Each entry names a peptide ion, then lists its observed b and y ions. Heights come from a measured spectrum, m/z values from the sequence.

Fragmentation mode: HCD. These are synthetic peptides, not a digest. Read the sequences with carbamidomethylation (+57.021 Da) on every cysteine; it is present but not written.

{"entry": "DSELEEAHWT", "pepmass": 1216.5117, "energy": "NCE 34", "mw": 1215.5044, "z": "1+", "productMz": [203.066,306.145,332.109,443.204,445.193,514.241,574.235,703.278,772.326,774.315,885.410,911.374,1014.453,1097.453], "ab": [66,262,512,1000,357,206,331,426,49,386,43,639,12,151], "ann": ["b2","y2","b3","y3","b4","y4","b5","b6","y6","b7","y7","b8","y8","b9"]}

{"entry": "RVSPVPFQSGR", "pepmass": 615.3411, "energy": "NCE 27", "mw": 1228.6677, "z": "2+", "productMz": [175.119,232.140,256.177,318.695,319.172,343.209,346.180,447.231,487.756,539.330,636.383,691.352,783.451,911.510,974.505,998.542,1055.563,1073.574], "ab": [353,26,104,43,38,288,104,29,76,1000,26,370,179,242,333,89,189,623], "ann": ["y1","y2","b2","b6^2+","y3","b3","y6^2+","y4","y9^2+","b5","b6","y6","b7","b8","y9","b9","b10","y10"]}

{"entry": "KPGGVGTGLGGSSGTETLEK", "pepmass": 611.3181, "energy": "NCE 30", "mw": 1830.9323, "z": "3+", "productMz": [147.113,276.155,412.735,490.287,619.330,654.357,720.377,767.441,777.399,824.462,864.431,881.484,951.463,968.516,1008.484,1065.506], "ab": [455,127,89,265,166,582,326,629,1000,417,807,279,311,168,211,497], "ann": ["y1","y2","b10^2+","y4","y5","b8","y6","b9","y7","b10","y8","b11","y9","b12","y10","y11"]}

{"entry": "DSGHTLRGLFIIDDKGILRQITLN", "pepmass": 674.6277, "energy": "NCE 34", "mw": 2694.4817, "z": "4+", "productMz": [133.061,203.066,246.145,347.193,384.193,397.147,412.704,469.246,498.194,542.780,575.969,588.335,599.322,635.878,651.358,655.864,693.391,703.392,713.378,744.436,746.078,749.933,767.121,770.891,783.773,817.455,824.401,831.815,834.939,855.150,857.520,863.450,937.485,970.604,1027.626,1084.553,1118.614,1197.637,1225.679,1310.722,1425.749], "ab": [1000,33,225,20,37,86,48,208,33,550,44,53,392,44,17,117,14,68,221,69,154,20,21,144,98,141,18,16,24,42,89,41,55,24,101,94,16,63,21,17,14], "ann": ["y1","b2","y2","y3","b7^2+","b4","b8^2+","b9^2+","b5","b10^2+","b16^3+","y5","b11^2+","y11^2+","b18^3+","b12^2+","y12^2+","b19^3+","b13^2+","y6","b20^3+","y13^2+","y20^3+","b14^2+","b21^3+","b22^3+","b8","y22^3+","b15^2+","b23^3+","y7","b16^2+","b9","y8","y9","b10","b20^2+","b11","b22^2+","b12","b13"]}

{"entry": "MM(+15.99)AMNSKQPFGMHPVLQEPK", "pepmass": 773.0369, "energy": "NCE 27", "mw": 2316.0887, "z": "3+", "productMz": [147.113,244.166,279.083,350.120,595.204,690.361,810.472,818.437,861.953,918.975,938.389,947.531,984.495,1020.014,1037.473,1370.572,1379.714], "ab": [175,578,200,284,141,370,1000,122,201,219,106,164,241,528,315,143,176], "ann": ["y1","y2","b2","b3","b5","y12^2+","y7","y14^2+","y15^2+","y16^2+","b8","y8","y17^2+","y18^2+","b18^2+","b12","y12"]}

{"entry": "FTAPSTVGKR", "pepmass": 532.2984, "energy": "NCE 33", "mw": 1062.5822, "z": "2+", "productMz": [175.119,249.123,280.679,360.235,372.722,408.240,458.764,459.304,560.352,647.383,744.436,815.473,916.521], "ab": [132,155,15,81,593,336,33,23,99,240,1000,461,97], "ann": ["y1","b2","y5^2+","y3","y7^2+","y8^2+","y9^2+","y4","y5","y6","y7","y8","y9"]}

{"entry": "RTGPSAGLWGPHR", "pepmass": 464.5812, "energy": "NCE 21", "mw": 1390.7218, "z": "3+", "productMz": [175.119,205.119,233.630,250.135,285.653,312.178,314.164,315.178,326.669,370.706,383.211,409.231,411.722,412.230,447.241,463.746,466.252,492.257,499.262,570.299,609.312,618.318,627.321,652.331,740.405,765.415,822.437,893.474,926.484,983.506], "ab": [96,86,156,12,29,22,164,24,594,118,87,367,118,64,60,254,1000,178,81,106,116,41,789,771,878,35,44,12,78,31], "ann": ["y1","y3^2+","y4^2+","b5^2+","b6^2+","y2","b7^2+","b3","y5^2+","b8^2+","y6^2+","y3","y7^2+","b4","y8^2+","b9^2+","y4","b10^2+","b5","b6","b12^2+","y12^2+","b7","y5","b8","y6","y7","y8","b9","b10"]}

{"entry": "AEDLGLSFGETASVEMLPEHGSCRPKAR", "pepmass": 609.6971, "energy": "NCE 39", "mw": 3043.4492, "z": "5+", "productMz": [175.119,201.087,246.156,311.168,316.114,356.854,394.221,432.219,466.248,469.914,471.304,486.219,534.778,599.299,599.304,647.825,686.336,704.367,769.888,834.409,883.943,927.459], "ab": [379,208,33,46,260,40,26,142,99,40,138,60,326,169,169,1000,71,263,237,302,83,127], "ann": ["y1","b2","y2","y8^3+","b3","y9^3+","y6^2+","y11^3+","y8^2+","y12^3+","y4","b5","y9^2+","y10^2+","b6","y11^2+","b7","y12^2+","y13^2+","y14^2+","y15^2+","y16^2+"]}

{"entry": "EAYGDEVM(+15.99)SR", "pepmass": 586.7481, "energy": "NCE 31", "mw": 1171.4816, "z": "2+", "productMz": [175.119,201.087,262.151,409.186,486.708,508.255,637.297,752.324,809.346,972.409], "ab": [315,311,147,233,191,341,346,371,1000,413], "ann": ["y1","b2","y2","y3","y8^2+","y4","y5","y6","y7","y8"]}

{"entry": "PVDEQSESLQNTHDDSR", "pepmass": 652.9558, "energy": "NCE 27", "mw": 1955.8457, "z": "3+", "productMz": [175.119,197.128,262.151,312.155,315.136,365.659,377.178,422.681,441.198,486.710,492.205,543.252,569.257,586.768,629.264,651.289,656.289,694.805,730.311,733.331,758.835,785.331,790.845,823.356,844.354,848.358,872.363,880.870,930.404,972.413,985.447,1085.497,1113.506,1172.529,1388.604], "ab": [22,375,648,189,46,40,56,64,130,48,95,43,95,108,149,76,39,317,78,25,165,34,17,164,165,367,198,1000,203,76,20,25,17,38,14], "ann": ["y1","b2","y2","b3","y5^2+","y6^2+","y3","y7^2+","b4","y8^2+","y4","y9^2+","b5","y10^2+","y5","y11^2+","b6","y12^2+","y6","b13^2+","y13^2+","b7","b14^2+","y14^2+","y7","b15^2+","b8","y15^2+","y16^2+","y8","b9","y9","b10","y10","y12"]}

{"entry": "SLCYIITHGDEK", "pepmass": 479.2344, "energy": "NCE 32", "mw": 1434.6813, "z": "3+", "productMz": [147.113,201.123,276.155,293.135,343.659,361.154,391.182,400.201,448.204,456.743,538.275,585.263,618.290,674.832,686.310,799.394,912.479,1075.542], "ab": [134,366,400,51,73,104,53,136,315,161,185,454,386,14,833,1000,676,103], "ann": ["y1","b2","y2","y5^2+","y6^2+","b3","y3","y7^2+","y4","y8^2+","y9^2+","y5","y10^2+","y11^2+","y6","y7","y8","y9"]}